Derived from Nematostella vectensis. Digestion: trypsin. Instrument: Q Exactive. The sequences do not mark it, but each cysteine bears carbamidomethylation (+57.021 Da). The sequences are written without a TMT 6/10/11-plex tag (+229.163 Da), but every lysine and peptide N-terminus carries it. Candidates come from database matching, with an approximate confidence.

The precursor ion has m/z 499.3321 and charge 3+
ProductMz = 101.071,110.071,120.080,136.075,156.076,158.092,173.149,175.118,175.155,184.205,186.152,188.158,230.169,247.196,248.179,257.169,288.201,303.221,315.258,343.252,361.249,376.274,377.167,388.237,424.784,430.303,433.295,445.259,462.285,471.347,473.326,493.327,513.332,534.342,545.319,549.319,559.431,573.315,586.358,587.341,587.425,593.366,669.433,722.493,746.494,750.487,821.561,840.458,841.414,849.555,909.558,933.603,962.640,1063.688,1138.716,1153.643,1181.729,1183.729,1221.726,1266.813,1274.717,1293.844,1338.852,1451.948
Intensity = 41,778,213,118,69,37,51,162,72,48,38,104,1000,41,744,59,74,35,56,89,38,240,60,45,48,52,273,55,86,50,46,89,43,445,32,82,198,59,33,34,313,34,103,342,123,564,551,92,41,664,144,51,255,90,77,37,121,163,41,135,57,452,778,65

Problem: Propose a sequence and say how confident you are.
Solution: KYVLTGK - 0.99

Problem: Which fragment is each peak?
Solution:
imm(Y): 136.075
intact tag: 230.169
y1: 376.274
y2: 433.295
precursor-H2O 3+: 493.327
y3: 534.342
a1: 559.431
b1: 587.425
a2: 722.493
y5: 746.494
b2: 750.487
a3: 821.561
b3: 849.555
y6: 909.558
b4: 962.640
b5: 1063.688